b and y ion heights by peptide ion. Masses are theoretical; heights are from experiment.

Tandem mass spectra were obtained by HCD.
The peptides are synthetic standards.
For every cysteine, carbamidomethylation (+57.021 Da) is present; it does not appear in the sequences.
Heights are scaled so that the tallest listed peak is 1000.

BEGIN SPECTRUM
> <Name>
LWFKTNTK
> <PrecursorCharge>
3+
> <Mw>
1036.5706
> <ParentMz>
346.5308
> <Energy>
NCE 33
	mz: 147.11, y: 366, ion: y1
	mz: 248.16, y: 366, ion: y2
	mz: 288.17, y: 28, ion: b4^2+
	mz: 296.18, y: 42, ion: y5^2+
	mz: 300.17, y: 56, ion: b2
	mz: 362.20, y: 310, ion: y3
	mz: 369.71, y: 85, ion: y6^2+
	mz: 463.25, y: 1000, ion: y4
	mz: 591.35, y: 563, ion: y5
	mz: 738.41, y: 268, ion: y6
END SPECTRUM

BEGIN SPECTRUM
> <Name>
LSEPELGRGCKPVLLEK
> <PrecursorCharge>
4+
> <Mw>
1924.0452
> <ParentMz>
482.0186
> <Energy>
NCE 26
	mz: 147.11, y: 30, ion: y1
	mz: 201.12, y: 90, ion: b2
	mz: 276.16, y: 10, ion: y2
	mz: 349.73, y: 30, ion: y6^2+
	mz: 419.58, y: 10, ion: y11^3+
	mz: 457.27, y: 20, ion: y12^3+
	mz: 475.25, y: 20, ion: b13^3+
	mz: 502.32, y: 10, ion: y4
	mz: 532.64, y: 1000, ion: y14^3+
	mz: 575.65, y: 50, ion: y15^3+
	mz: 604.66, y: 240, ion: y16^3+
	mz: 628.86, y: 40, ion: y11^2+
	mz: 669.35, y: 20, ion: b6
	mz: 685.40, y: 60, ion: y12^2+
	mz: 698.44, y: 50, ion: y6
	mz: 749.92, y: 30, ion: y13^2+
	mz: 798.45, y: 290, ion: y14^2+
END SPECTRUM

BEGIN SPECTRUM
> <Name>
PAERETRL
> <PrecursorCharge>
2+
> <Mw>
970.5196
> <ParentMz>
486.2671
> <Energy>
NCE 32
	mz: 132.10, y: 125, ion: y1
	mz: 169.10, y: 344, ion: b2
	mz: 298.14, y: 62, ion: b3
	mz: 337.70, y: 500, ion: y5^2+
	mz: 389.25, y: 948, ion: y3
	mz: 402.22, y: 83, ion: y6^2+
	mz: 420.72, y: 677, ion: b7^2+
	mz: 437.74, y: 167, ion: y7^2+
	mz: 454.24, y: 208, ion: b4
	mz: 518.29, y: 177, ion: y4
	mz: 583.28, y: 1000, ion: b5
	mz: 684.33, y: 125, ion: b6
	mz: 840.43, y: 94, ion: b7
END SPECTRUM

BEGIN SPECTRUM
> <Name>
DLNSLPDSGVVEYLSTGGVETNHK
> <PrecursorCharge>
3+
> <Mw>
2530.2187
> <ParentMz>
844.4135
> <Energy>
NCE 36
	mz: 147.11, y: 357, ion: y1
	mz: 229.12, y: 1000, ion: b2
	mz: 284.17, y: 262, ion: y2
	mz: 343.16, y: 405, ion: b3
	mz: 364.19, y: 24, ion: y6^2+
	mz: 398.21, y: 155, ion: y3
	mz: 430.19, y: 655, ion: b4
	mz: 499.26, y: 322, ion: y4
	mz: 543.28, y: 83, ion: b5
	mz: 628.30, y: 250, ion: y5
	mz: 653.33, y: 36, ion: y12^2+
	mz: 727.37, y: 60, ion: y6
	mz: 767.38, y: 71, ion: y14^2+
	mz: 784.39, y: 167, ion: y7
	mz: 841.42, y: 393, ion: y8
	mz: 888.94, y: 48, ion: y17^2+
	mz: 942.46, y: 322, ion: y9
	mz: 994.98, y: 345, ion: y19^2+
	mz: 1029.50, y: 667, ion: y10
	mz: 1142.58, y: 274, ion: y11
	mz: 1305.64, y: 214, ion: y12
	mz: 1434.69, y: 131, ion: y13
END SPECTRUM

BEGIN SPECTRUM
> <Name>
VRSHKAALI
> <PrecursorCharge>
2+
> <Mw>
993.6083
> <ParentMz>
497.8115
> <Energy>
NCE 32
	mz: 132.10, y: 40, ion: y1
	mz: 245.19, y: 150, ion: y2
	mz: 256.18, y: 50, ion: b2
	mz: 304.68, y: 160, ion: b5^2+
	mz: 340.20, y: 310, ion: b6^2+
	mz: 343.21, y: 20, ion: b3
	mz: 375.72, y: 620, ion: b7^2+
	mz: 432.26, y: 1000, ion: b8^2+
	mz: 480.27, y: 200, ion: b4
	mz: 515.36, y: 40, ion: y5
	mz: 608.36, y: 200, ion: b5
	mz: 652.41, y: 20, ion: y6
	mz: 679.40, y: 160, ion: b6
	mz: 750.44, y: 200, ion: b7
	mz: 863.52, y: 50, ion: b8
END SPECTRUM

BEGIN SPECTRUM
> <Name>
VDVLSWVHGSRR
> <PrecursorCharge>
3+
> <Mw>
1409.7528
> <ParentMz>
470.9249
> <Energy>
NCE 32
	mz: 175.12, y: 130, ion: y1
	mz: 215.10, y: 290, ion: b2
	mz: 306.67, y: 80, ion: y5^2+
	mz: 314.17, y: 70, ion: b3
	mz: 356.20, y: 60, ion: y6^2+
	mz: 449.24, y: 110, ion: y7^2+
	mz: 475.27, y: 50, ion: y4
	mz: 492.76, y: 590, ion: y8^2+
	mz: 549.30, y: 680, ion: y9^2+
	mz: 598.84, y: 810, ion: y10^2+
	mz: 612.33, y: 70, ion: y5
	mz: 656.35, y: 1000, ion: y11^2+
	mz: 711.40, y: 30, ion: y6
	mz: 984.51, y: 20, ion: y8
END SPECTRUM